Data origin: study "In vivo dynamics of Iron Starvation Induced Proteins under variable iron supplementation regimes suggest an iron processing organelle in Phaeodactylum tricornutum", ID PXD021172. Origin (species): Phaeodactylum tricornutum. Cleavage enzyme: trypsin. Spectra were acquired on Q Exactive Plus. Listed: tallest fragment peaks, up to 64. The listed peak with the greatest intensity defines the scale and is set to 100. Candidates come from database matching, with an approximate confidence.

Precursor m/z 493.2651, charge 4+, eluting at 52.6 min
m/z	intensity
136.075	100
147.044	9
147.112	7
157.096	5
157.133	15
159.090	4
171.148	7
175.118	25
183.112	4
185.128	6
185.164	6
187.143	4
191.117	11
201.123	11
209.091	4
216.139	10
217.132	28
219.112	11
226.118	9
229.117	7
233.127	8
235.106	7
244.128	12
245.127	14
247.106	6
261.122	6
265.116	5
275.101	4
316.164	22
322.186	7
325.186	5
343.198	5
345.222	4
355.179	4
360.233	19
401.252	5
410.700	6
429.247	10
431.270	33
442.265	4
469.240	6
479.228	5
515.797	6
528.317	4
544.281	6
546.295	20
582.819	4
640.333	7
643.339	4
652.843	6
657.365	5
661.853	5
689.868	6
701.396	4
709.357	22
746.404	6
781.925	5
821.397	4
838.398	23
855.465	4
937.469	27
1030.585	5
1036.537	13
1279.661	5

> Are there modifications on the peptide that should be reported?
None to report.

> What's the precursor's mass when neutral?
1969.031 Da [(m/z − 1.00728) × 4].

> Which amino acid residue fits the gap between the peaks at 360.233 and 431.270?
That is a gap of 71.037, so it matches alanine (A) (residue mass 71.037).

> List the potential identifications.
YPFALVDKVVEYDAGKR
Certainty: 99%
Other possibilities: none found

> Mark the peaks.
136.08 is immonium Y, 157.13 is int AL-CO, 175.12 is y1, 185.13 is int AL, 191.12 is int FA-CO, 201.12 is int VE-CO, 216.14 is y4++, 217.13 is int PF-CO, 219.11 is int FA, 229.12 is int VE, 233.13 is a2, 244.13 is int DK, 245.13 is int PF, 261.12 is b2, 316.16 is int PFA, 343.20 is int VDK, 355.18 is y6++, 360.23 is y3, 410.70 is y7-H2O++, 429.25 is int PFAL, 431.27 is y4, 442.27 is int VDKV, 469.24 is y8++, 479.23 is b4, 528.32 is int PFALV, 546.30 is y5, 582.82 is y10++, 640.33 is y11++, 643.34 is int PFALVD, 689.87 is y12++, 709.36 is y6, 746.40 is y13++, 781.93 is y14++, 838.40 is y7, 855.47 is y15++, 937.47 is y8, 1036.54 is y9, 1279.66 is y11

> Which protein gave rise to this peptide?
3-hydroxyacyl-[acyl-carrier-protein] dehydratase (PTTT1_LOCUS49692, A0A8J9SHF7), residues 67 to 83.

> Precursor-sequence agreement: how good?
Taking 493.2650 as the calculated m/z, the error equals +0.2 ppm.